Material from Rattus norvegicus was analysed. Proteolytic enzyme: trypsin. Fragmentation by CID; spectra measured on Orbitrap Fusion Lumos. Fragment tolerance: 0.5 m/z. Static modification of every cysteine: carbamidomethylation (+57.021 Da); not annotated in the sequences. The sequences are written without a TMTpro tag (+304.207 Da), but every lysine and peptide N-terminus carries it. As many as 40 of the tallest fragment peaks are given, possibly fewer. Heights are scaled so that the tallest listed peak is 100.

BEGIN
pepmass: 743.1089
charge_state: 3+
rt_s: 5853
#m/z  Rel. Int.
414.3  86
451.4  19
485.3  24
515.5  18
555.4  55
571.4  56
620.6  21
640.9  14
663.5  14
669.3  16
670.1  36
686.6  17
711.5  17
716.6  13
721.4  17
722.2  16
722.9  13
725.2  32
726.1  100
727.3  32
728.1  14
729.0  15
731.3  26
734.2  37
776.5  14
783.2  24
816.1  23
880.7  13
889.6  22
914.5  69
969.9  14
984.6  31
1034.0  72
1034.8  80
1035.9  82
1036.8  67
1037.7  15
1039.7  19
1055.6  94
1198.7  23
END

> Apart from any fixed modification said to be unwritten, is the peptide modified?
Nope.

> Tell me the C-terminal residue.
The residue is arginine (R).

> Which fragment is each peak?
y5 663.5; y6 +I 776.5; y7 +I 889.6; y10 +PLV 1198.7; y11++ +K 816.1; y12++ +E 880.7; b3++ +YEK 515.5; b5++ +PL 620.6; b6++ +V 670.1; b8++ +II 783.2

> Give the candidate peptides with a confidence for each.
1) YEKPLVIILNCTR - 95%

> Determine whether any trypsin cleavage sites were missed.
Zero missed sites.

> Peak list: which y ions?
y5, y6, y7, y10, y11 and y12.